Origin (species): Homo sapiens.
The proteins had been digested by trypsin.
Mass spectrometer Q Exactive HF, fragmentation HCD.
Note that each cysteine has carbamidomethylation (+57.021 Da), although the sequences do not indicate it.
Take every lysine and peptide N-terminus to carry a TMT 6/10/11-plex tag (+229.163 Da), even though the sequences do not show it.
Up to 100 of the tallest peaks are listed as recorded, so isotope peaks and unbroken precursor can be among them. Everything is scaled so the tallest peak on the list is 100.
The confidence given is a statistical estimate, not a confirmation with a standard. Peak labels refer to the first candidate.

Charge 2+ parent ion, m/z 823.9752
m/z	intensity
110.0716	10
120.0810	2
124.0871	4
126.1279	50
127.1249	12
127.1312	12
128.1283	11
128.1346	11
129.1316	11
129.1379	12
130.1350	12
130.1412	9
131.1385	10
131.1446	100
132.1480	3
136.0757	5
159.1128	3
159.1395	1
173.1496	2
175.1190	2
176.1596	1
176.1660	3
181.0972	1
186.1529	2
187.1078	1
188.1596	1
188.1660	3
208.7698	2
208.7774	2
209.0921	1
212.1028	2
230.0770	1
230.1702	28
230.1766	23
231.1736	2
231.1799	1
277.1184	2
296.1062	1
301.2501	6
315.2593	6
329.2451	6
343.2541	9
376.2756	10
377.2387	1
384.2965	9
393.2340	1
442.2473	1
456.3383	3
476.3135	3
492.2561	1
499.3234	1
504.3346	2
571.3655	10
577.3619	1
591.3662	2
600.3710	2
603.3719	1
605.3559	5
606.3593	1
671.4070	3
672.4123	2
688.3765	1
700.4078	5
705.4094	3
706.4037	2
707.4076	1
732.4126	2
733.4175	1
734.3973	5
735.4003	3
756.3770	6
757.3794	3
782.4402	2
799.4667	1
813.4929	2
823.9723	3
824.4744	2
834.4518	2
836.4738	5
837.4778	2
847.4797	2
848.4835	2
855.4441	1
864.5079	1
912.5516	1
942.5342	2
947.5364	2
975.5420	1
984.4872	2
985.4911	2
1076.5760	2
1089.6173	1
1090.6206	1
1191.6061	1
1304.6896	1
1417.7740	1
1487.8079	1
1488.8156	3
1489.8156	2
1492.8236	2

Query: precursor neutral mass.
Applying (m/z − 1.00728) × 2 yields 1645.936 Da.

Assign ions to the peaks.
y1	376.2756
y2	504.3346
y3	591.3662
y4	705.4094
y5	834.4518
y6	947.5364
y7	1076.5760
y8	1191.6061
y9	1304.6896
b1	343.2541
b2	456.3383
b3	571.3655
b4	700.4078
b5	813.4929
b6	942.5342
y4-NH3	688.3765
a1	315.2593
a4	672.4123
p^2+	823.9723
tag ion	230.1702
tag reporter	126.1279
tag reporter	127.1249
tag reporter	127.1312
tag reporter	128.1283
tag reporter	128.1346
tag reporter	129.1316
tag reporter	129.1379
tag reporter	130.1350
tag reporter	130.1412
tag reporter	131.1385
tag reporter	131.1446
tag reporter 13C	132.1480
tag ion 13C	231.1736
p^2+ 13C	824.4744

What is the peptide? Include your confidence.
LIDELENSQK 99%

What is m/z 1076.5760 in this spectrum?
m/z 1076.5760 = y7; the last 7 residues (ELENSQK), charge 1+.

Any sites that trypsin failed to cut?
No.

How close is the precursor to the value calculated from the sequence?
+4.0 ppm, based on a calculated m/z of 823.9719.